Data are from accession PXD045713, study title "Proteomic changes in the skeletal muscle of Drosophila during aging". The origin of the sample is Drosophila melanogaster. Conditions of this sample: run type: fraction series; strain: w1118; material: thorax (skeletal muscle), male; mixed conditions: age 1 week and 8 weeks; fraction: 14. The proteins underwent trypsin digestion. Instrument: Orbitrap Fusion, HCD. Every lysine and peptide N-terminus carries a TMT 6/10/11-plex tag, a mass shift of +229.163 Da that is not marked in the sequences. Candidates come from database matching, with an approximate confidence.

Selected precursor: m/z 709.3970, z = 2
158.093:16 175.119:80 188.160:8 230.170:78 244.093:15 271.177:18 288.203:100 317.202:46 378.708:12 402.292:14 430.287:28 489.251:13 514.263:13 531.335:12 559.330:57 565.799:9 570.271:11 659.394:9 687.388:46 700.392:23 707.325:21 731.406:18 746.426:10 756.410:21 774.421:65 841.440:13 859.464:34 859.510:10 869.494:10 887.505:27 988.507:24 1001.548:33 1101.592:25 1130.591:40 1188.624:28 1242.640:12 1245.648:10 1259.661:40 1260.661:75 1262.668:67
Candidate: SLEQSLNELR [firm]
Mods: only the fixed ones | Chemical formula: C57[13C]4H105N16[15N]O21 | Protein: LD25952p (Acbp7, Q9VQI6) | Residues: 260-269 | Order taken from the database: none
Peak labels:
* 175.119 = y1
* 288.203 = y2
* 731.406 = y6
* 859.464 = y7
* 988.507 = y8
* 1101.592 = y9
* 317.202 = b1
* 430.287 = b2
* 559.330 = b3
* 687.388 = b4
* 774.421 = b5
* 887.505 = b6
* 1001.548 = b7
* 1130.591 = b8
* 158.093 = y1-NH3
* 271.177 = y2-NH3
* 514.263 = y4-NH3
* 756.410 = b5-H2O
* 869.494 = b6-H2O
* 402.292 = a2
* 531.335 = a3
* 659.394 = a4
* 746.426 = a5
* 859.510 = a6
* 700.392 = p-H2O²⁺
* 244.093 = int NE
* 230.170 = intact tag